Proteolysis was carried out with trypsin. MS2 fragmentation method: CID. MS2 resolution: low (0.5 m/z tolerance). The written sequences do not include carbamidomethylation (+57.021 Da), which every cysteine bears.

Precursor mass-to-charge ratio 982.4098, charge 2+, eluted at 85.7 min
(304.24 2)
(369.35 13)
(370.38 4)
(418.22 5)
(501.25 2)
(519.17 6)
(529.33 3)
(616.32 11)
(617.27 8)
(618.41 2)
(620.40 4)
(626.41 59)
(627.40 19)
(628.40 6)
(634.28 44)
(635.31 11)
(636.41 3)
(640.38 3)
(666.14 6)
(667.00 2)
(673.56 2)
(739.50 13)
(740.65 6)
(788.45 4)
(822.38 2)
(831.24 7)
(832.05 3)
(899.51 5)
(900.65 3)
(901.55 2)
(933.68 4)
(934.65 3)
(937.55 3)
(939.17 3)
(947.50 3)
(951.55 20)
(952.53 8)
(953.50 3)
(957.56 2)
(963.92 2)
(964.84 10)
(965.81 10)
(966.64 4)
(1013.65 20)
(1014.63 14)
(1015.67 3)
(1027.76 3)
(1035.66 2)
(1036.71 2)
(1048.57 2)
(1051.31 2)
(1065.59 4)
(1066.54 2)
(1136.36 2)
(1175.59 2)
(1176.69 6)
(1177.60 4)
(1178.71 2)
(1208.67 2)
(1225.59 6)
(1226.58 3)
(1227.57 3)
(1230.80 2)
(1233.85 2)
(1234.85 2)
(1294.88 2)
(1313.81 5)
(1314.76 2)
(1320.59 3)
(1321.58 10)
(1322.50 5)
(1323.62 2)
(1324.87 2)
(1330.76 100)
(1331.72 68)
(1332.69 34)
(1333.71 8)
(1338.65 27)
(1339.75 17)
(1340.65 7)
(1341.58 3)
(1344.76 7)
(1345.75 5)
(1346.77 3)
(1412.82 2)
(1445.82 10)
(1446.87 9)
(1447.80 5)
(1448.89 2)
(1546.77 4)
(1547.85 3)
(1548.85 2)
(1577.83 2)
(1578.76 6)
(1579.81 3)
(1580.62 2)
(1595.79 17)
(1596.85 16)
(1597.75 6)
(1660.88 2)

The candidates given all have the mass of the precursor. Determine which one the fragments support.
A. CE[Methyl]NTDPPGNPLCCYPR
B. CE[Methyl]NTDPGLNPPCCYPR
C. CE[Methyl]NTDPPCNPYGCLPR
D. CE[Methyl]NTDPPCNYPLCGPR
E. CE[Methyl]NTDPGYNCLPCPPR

E; CE[Methyl]NTDPGYNCLPCPPR. Series b and y, matched ions: 14 for A, 16 for B, 14 for C, 13 for D and 25 for E.

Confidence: strong, 90%
Annotated peaks: b2 304.24, y3 369.35, y3 M+1 370.38, b3 418.22, b4-H2O 501.25, y4 529.33, b5-H2O 616.32, y5 626.41, y5 M+1 627.40, b5 634.28, b5 M+1 635.31, y6 739.50, y6 M+1 740.65, b7 788.45, y7 899.51, y7 M+1 900.65, b8 951.55, b8 M+1 952.53, y8 1013.65, y8 M+1 1014.63, b9-NH3 1048.57, b9 1065.59, b9 M+1 1066.54, y9 1176.69, y9 M+1 1177.60, b10 1225.59, b10 M+1 1226.58, y11-NH3 1313.81, y11-NH3 M+1 1314.76, b11-H2O 1320.59, b11-NH3 1321.58, b11-NH3 M+1 1322.50, y11 1330.76, y11 M+1 1331.72, b11 1338.65, b11 M+1 1339.75, y12 1445.82, y12 M+1 1446.87, y13 1546.77, y13 M+1 1547.85, b13-NH3 1578.76, b13-NH3 M+1 1579.81, b13 1595.79, b13 M+1 1596.85, y14 1660.88